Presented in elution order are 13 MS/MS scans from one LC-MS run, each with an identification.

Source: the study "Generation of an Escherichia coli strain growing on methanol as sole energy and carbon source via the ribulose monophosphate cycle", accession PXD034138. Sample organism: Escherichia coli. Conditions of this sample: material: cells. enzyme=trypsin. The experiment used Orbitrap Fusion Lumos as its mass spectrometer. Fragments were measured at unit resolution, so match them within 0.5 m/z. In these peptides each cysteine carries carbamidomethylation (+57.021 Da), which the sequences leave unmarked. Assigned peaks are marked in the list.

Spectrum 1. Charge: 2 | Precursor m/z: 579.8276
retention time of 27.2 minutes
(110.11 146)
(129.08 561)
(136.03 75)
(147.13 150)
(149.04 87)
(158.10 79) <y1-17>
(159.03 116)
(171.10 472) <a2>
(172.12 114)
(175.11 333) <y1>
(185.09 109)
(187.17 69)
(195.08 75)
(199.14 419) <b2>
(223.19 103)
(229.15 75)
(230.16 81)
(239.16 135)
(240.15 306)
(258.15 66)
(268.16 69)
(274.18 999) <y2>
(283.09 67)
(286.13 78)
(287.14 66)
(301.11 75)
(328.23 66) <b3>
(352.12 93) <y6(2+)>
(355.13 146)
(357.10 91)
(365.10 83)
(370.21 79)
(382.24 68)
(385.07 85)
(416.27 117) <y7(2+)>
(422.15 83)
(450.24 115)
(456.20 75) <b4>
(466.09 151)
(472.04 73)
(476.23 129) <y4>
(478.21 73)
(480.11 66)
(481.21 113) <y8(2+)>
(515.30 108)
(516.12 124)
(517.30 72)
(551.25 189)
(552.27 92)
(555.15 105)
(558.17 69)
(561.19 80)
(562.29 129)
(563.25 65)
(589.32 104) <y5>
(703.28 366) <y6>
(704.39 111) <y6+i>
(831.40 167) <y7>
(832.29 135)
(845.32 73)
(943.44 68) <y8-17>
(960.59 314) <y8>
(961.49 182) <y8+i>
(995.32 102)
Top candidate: VVEKNISDVR, probability 99%
Share of listed intensity explained: 45%; Bond coverage: 7 of 9; Source protein: NADP-dependent malic enzyme (maeB, P76558); Protein positions: 180-189; Neutral mass: 1157.641 Da

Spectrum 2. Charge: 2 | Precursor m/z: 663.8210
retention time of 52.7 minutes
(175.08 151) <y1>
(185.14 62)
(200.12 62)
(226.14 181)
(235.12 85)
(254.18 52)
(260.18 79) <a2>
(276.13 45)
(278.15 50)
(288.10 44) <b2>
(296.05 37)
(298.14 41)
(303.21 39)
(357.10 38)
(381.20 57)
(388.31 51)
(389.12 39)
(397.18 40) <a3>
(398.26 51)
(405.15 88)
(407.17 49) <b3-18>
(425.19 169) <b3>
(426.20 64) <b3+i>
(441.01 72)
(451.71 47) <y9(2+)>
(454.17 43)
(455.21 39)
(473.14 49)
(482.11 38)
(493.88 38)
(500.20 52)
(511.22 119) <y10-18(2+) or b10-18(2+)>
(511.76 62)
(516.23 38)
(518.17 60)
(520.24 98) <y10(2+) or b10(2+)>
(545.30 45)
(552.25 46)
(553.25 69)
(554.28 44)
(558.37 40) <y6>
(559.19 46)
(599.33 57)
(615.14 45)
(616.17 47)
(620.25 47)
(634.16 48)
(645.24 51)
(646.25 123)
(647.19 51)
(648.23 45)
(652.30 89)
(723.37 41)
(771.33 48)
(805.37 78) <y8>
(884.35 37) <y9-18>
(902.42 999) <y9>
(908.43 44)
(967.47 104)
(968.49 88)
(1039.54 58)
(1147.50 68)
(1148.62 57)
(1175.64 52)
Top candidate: TWHPSCGAAALR, probability 99%
Share of listed intensity explained: 41%; Bond coverage: 5 of 11; Source protein: UPF0225 protein YchJ (ychJ, Q8XDB3); Protein positions: 52-63; Neutral mass: 1325.627 Da

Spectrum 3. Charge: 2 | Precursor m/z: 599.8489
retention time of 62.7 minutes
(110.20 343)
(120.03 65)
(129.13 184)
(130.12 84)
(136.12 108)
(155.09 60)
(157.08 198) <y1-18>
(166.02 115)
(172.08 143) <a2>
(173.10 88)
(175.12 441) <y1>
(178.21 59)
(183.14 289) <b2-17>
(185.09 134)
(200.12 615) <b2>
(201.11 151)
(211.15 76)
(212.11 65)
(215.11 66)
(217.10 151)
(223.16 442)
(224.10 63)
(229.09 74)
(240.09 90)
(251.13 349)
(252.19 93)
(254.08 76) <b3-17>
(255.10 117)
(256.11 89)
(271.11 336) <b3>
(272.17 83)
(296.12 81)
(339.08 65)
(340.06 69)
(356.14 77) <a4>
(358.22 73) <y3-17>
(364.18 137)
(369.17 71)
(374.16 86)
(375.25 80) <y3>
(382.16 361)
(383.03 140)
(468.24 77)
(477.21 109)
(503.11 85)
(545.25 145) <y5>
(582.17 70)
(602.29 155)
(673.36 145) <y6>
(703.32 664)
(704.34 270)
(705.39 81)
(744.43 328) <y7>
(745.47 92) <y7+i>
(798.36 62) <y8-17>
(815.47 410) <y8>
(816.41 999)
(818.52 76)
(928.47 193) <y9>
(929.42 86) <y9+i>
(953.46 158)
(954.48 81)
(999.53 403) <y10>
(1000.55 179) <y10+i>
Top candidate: AQALAAQGITVR, probability 99%
Share of listed intensity explained: 38%; Bond coverage: 8 of 11; Source protein: Quinone oxidoreductase 2 (qorB, P39315); Protein positions: 38-49; Neutral mass: 1197.683 Da

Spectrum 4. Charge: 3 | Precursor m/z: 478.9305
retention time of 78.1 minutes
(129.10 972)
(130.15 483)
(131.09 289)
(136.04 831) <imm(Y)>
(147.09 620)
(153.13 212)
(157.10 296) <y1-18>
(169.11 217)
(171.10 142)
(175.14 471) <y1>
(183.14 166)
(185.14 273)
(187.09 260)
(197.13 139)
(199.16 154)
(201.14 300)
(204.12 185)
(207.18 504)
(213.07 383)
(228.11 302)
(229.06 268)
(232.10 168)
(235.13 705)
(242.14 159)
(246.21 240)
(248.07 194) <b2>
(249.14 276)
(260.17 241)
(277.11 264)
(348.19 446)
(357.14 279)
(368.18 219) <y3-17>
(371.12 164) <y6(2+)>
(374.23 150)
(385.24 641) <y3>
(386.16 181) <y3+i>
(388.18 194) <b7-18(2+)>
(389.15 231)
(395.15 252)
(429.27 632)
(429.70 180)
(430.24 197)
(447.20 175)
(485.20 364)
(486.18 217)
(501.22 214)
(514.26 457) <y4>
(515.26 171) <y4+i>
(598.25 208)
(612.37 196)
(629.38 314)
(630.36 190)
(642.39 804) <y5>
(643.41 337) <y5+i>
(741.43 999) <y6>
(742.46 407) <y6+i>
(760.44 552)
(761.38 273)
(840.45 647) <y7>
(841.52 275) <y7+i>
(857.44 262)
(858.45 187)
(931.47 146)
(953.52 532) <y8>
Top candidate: SCAYLVVKEPLR, probability 99%
Share of listed intensity explained: 37%; Bond coverage: 8 of 11; Source protein: Enterobactin synthase component E (entE, Q8XBV3); Protein positions: 474-485; Neutral mass: 1433.770 Da

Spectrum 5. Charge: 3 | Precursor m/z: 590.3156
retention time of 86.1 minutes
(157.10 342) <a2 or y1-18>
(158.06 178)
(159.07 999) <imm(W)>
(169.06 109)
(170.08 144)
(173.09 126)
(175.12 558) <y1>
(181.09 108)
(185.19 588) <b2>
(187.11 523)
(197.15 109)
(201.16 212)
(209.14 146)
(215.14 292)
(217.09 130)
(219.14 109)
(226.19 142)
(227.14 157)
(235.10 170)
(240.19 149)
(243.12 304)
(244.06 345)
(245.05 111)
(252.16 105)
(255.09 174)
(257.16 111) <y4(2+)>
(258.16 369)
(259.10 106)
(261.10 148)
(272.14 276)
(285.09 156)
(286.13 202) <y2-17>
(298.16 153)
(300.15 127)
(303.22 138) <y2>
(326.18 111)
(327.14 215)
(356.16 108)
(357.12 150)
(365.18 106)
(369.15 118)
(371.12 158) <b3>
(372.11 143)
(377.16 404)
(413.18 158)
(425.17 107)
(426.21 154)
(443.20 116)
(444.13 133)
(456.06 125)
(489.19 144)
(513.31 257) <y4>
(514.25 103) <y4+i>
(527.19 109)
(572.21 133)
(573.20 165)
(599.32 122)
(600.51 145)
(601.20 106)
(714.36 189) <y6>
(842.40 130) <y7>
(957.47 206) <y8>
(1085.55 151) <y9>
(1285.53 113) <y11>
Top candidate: LAWLAEQDQNSPIKR, probability 99%
Share of listed intensity explained: 34%; Bond coverage: 10 of 14; Source protein: Replication-associated recombination protein A (rarA, P0AAZ6); Protein positions: 431-445; Neutral mass: 1767.925 Da

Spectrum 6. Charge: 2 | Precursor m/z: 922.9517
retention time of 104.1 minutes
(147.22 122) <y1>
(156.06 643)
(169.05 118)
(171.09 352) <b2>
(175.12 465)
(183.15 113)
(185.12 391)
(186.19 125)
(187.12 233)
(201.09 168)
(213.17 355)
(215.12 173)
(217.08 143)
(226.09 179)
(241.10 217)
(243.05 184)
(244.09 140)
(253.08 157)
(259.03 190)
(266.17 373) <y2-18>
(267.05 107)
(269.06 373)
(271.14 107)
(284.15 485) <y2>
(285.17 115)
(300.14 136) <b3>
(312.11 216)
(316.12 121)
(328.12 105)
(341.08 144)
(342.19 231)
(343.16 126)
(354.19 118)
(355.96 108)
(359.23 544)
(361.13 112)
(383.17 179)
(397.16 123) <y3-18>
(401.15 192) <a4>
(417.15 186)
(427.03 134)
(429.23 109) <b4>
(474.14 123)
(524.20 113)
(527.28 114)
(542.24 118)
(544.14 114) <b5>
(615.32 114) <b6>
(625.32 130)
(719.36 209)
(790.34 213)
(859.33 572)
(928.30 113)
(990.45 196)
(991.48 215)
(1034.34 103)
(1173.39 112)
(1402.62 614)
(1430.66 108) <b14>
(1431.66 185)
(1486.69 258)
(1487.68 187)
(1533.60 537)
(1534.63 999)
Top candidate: GLEEDAEGLRAFAAMHK, probability 90%
Share of listed intensity explained: 16%; Bond coverage: 8 of 16; Source protein: Aspartate aminotransferase (aspC, P00509); Protein positions: 220-236; Neutral mass: 1843.889 Da

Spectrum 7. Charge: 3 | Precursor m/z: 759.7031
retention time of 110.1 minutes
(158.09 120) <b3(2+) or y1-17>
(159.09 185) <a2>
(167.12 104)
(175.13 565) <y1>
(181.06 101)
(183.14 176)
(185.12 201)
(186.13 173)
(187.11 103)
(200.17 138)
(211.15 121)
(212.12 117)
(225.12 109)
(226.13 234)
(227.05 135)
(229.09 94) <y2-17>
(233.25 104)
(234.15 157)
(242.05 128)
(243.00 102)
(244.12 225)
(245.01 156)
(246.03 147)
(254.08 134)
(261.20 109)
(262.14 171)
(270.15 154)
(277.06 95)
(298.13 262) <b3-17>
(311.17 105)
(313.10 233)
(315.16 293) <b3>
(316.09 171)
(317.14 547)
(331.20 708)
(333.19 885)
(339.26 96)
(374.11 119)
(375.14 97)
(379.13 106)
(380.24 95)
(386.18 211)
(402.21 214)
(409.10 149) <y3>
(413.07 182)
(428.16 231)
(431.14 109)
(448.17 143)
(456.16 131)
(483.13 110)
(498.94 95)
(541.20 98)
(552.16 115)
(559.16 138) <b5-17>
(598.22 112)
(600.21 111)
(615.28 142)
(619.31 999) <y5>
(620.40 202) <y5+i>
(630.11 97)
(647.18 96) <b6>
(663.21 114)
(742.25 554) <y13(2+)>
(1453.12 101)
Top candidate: EGKTCAFIDAEHALDPIYAR, probability 90%
Share of listed intensity explained: 29%; Bond coverage: 6 of 19; Source protein: Protein RecA (recA, P0A7G8); Protein positions: 87-106; Neutral mass: 2276.087 Da

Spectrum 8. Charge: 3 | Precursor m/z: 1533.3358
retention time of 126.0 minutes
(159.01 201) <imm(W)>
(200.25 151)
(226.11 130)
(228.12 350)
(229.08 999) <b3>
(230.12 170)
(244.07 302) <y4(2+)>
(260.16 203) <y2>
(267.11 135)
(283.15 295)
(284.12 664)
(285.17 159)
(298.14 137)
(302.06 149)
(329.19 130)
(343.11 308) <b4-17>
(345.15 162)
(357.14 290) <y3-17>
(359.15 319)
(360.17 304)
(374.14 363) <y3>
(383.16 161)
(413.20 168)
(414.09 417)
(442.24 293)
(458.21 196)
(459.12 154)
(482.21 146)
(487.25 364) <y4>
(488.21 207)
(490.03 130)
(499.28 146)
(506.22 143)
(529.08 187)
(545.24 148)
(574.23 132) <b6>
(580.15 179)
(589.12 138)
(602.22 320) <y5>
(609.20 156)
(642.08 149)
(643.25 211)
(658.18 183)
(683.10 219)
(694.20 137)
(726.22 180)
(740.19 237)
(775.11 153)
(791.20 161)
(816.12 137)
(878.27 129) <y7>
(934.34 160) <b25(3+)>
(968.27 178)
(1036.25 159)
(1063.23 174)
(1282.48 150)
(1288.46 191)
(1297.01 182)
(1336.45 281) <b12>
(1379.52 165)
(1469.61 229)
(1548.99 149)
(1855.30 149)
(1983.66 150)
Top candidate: GGNMVDQDWMDSSNPGTWTDESRHPDTQLNYANEFDLNIK, probability 90%
Share of listed intensity explained: 29%; Bond coverage: 9 of 39; Source protein: Protease 7 (ompT, P58603); Protein positions: 98-137; Neutral mass: 4596.986 Da

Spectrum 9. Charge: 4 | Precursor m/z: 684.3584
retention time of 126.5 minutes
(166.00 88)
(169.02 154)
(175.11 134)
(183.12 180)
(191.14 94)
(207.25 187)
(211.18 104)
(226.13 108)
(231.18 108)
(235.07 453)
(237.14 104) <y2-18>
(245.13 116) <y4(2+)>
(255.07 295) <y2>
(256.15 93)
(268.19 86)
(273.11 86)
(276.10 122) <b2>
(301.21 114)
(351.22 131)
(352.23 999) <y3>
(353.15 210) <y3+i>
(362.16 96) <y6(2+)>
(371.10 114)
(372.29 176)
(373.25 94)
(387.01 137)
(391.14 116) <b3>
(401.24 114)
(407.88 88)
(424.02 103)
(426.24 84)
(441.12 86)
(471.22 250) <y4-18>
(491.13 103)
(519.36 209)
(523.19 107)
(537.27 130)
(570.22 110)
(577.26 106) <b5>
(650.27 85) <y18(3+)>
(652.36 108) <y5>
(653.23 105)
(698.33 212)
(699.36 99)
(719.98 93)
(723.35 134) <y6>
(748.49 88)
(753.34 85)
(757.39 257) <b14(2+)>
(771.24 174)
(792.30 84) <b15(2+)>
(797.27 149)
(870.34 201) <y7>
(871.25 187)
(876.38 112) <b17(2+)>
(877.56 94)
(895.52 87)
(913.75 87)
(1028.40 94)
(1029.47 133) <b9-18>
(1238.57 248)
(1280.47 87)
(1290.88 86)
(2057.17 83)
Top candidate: FKDEGPILFIHTGGAPALFAYHPHV, probability 99%
Share of listed intensity explained: 38%; Bond coverage: 13 of 24; Source protein: D-cysteine desulfhydrase (dcyD, Q8XBC7); Protein positions: 304-328; Neutral mass: 2733.404 Da

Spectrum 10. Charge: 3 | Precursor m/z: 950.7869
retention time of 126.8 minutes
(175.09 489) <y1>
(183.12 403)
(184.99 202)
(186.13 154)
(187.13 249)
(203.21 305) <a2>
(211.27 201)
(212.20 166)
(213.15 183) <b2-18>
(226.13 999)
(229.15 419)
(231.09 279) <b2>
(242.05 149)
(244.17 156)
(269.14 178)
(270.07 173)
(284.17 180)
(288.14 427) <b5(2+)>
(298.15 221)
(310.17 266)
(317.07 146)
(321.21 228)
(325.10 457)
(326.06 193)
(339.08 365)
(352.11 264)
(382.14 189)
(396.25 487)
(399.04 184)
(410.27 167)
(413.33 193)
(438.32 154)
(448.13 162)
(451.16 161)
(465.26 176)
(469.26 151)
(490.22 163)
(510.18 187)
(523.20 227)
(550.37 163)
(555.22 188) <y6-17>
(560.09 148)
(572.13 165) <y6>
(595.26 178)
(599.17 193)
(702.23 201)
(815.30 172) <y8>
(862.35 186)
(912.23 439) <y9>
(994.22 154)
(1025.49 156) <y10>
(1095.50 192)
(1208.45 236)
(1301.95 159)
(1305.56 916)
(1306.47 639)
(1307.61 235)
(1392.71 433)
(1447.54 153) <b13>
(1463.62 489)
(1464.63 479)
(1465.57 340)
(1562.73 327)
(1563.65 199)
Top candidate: VMMNVGNPDRAFDFACLPNEGVGLAR, probability 90%
Share of listed intensity explained: 17%; Bond coverage: 8 of 25; Source protein: Phosphoenolpyruvate synthase (ppsA, P23538); Protein positions: 486-511; Neutral mass: 2849.339 Da

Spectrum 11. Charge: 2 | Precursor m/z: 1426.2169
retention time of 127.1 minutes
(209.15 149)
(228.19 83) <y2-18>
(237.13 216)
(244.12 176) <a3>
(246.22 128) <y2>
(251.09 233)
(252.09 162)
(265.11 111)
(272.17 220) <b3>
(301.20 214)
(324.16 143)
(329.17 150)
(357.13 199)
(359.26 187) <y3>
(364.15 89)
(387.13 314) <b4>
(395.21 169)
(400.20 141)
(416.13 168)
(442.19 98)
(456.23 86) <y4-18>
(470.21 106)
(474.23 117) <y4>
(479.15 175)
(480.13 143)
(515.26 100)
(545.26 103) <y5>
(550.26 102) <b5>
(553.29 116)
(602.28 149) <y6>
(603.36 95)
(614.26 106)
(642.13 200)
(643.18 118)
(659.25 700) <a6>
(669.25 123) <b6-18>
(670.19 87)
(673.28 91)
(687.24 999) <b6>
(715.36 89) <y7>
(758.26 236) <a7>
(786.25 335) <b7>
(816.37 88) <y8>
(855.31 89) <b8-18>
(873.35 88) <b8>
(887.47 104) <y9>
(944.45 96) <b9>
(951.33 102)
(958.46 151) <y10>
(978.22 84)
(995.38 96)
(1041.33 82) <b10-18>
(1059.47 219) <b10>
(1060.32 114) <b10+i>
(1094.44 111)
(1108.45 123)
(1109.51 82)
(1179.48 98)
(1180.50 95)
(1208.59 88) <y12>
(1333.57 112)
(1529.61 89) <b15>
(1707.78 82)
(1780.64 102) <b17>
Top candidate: DGVDYHVSADLTGQANHLAATIGADIVK, probability 99%
Share of listed intensity explained: 54%; Bond coverage: 20 of 27; Source protein: Fructose-bisphosphate aldolase class 1 (fbaB, P0A991); Protein positions: 210-237; Neutral mass: 2850.419 Da

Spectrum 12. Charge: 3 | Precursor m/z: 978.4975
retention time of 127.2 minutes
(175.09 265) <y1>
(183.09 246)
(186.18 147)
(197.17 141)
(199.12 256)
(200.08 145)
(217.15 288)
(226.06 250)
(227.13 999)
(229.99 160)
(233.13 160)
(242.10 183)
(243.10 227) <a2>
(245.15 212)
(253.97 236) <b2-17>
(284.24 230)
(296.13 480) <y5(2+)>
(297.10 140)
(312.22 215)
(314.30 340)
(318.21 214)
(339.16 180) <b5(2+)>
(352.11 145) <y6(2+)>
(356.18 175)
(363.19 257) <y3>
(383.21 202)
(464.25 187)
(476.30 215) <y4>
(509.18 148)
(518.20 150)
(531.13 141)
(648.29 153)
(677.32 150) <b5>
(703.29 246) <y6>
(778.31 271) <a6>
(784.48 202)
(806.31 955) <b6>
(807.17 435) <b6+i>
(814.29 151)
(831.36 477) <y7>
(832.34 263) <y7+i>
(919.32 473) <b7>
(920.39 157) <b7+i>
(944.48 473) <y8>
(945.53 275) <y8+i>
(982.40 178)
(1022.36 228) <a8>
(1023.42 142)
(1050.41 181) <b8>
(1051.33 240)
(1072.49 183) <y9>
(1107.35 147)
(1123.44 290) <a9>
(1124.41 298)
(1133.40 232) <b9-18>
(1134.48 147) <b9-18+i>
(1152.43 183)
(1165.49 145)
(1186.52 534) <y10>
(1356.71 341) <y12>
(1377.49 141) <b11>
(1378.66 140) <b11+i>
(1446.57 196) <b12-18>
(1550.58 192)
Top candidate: NRENYEIMTPESIGLNQIQLNLTSR, probability 99%
Share of listed intensity explained: 54%; Bond coverage: 15 of 24; Source protein: 2-isopropylmalate synthase (leuA, Q8X9Z8); Protein positions: 307-331; Neutral mass: 2932.471 Da

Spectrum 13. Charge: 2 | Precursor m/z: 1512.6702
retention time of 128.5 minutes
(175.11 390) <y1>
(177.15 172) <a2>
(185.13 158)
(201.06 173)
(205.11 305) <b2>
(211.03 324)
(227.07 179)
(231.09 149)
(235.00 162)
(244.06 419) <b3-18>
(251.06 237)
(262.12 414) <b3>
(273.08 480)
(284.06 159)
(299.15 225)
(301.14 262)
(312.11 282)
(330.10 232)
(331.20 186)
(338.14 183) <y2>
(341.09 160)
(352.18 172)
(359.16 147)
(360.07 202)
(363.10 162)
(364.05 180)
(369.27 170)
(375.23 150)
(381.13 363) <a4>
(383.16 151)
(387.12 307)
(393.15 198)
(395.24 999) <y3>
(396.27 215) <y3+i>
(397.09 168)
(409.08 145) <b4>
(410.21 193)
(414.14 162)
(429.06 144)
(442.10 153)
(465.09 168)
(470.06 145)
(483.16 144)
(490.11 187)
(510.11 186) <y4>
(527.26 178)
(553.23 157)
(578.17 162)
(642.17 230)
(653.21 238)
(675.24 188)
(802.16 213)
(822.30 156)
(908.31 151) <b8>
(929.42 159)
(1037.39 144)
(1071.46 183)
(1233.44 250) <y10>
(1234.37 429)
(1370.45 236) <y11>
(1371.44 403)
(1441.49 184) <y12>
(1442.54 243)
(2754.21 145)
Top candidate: GFGFICPEGGGEDIFAHYSTIQMDGYR, probability 90%
Share of listed intensity explained: 32%; Bond coverage: 11 of 26; Source protein: Cold shock-like protein CspD (cspD, P0A970); Protein positions: 14-40; Neutral mass: 3023.326 Da